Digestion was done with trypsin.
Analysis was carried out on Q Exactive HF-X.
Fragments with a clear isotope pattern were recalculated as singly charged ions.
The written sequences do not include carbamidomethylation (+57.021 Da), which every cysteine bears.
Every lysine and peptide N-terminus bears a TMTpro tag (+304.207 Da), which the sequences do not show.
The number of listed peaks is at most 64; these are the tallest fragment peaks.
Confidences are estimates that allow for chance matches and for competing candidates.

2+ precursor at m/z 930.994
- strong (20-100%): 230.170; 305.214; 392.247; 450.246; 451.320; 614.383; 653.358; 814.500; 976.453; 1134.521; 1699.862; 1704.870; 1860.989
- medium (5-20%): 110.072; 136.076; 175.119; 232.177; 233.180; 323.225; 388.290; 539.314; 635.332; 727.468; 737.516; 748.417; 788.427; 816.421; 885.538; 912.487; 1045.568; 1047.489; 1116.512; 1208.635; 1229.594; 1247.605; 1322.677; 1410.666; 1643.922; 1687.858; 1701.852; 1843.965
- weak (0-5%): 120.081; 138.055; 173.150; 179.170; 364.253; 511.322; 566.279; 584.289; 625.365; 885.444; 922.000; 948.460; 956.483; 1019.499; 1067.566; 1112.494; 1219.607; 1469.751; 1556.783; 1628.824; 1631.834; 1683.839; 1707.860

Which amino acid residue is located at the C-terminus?
K, that is, lysine.

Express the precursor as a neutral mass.
It is 1859.973 Da, since (m/z − 1.00728) × 2 gives that value.

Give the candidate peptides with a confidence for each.
* SFNYCASIYK	high, 99%

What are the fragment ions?
120.081 is imm F, 136.076 is imm Y, 305.214 is intact tag, 364.253 is a1, 392.247 is b1, 451.320 is y1, 511.322 is a2, 539.314 is b2, 614.383 is y2, 625.365 is a3, 653.358 is b3, 727.468 is y3, 788.427 is a4, 814.500 is y4, 816.421 is b4, 885.538 is y5, 948.460 is a5, 976.453 is b5, 1019.499 is a6, 1045.568 is y6, 1047.489 is b6, 1116.512 is b7-18, 1134.521 is b7, 1208.635 is y7, 1219.607 is a8, 1229.594 is b8-18, 1247.605 is b8, 1322.677 is y8, 1410.666 is b9, 1469.751 is y9, 1860.989 is precursor

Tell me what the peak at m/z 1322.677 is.
You are looking at y8 at m/z 1322.677, which corresponds to the last 8 residues (NYCASIYK), charge 1+.

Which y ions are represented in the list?
y1, y2, y3, y4, y5, y6, y7, y8 and y9.

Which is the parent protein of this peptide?
Mitochondrial Rho GTPase (RHOT2, A0A9F2WBE8), residues 482 to 491.

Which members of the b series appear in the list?
b1, b2, b3, b4, b5, b6, b7, b8 and b9.